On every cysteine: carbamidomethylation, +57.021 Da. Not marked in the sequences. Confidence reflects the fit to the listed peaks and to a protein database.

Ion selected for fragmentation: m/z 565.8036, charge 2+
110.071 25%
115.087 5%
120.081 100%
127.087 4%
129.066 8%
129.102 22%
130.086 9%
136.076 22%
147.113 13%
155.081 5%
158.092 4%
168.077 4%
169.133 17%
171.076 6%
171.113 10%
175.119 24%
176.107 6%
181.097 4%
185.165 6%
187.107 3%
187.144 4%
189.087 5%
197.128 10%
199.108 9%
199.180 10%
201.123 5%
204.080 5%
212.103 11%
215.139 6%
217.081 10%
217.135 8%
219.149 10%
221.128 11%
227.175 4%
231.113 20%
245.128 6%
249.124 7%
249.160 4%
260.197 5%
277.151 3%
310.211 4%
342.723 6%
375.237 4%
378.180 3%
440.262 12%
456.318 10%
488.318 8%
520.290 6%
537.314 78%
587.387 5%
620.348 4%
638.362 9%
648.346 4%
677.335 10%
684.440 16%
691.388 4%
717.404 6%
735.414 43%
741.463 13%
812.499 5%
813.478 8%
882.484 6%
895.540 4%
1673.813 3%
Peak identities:
- 175.119: y1
- 440.262: y4
- 537.314: y5
- 638.362: y6
- 735.414: y7
- 882.484: y8
- 249.124: b2
- 158.092: y1-NH3
- 520.290: y5-NH3
- 620.348: y6-H2O
- 717.404: y7-H2O
- 231.113: b2-H2O
- 378.180: b3-H2O
- 221.128: a2
- 171.113: int(PT-CO)
- 181.097: int(PT-H2O)
- 199.108: int(PT)
- 217.135: int(FP-CO)
- 245.128: int(FP)
- 120.081: Imm-F
Proposed peptides:
#1 FTFPTPPPAR	99%
Modifications: none | Formula: C55H79N13O13 | Error: +0.5 ppm | Cleavages seen: 6 of 9 | Stretches of unproven order: F1-T2, P7-A9

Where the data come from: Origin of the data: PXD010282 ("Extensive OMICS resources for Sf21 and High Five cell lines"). Species listed for the study: Spodoptera frugiperda and Trichoplusia ni. Sample conditions: strain: Sf21; material: cells; extract: tryptic peptides, high pH reversed-phase prefractionated; method: MaxQuant Andromeda peak list, HCD FTMS. The sample was digested using trypsin. These are deconvoluted peaks, so an ion of higher charge, the precursor included, can appear at its 1+ m/z.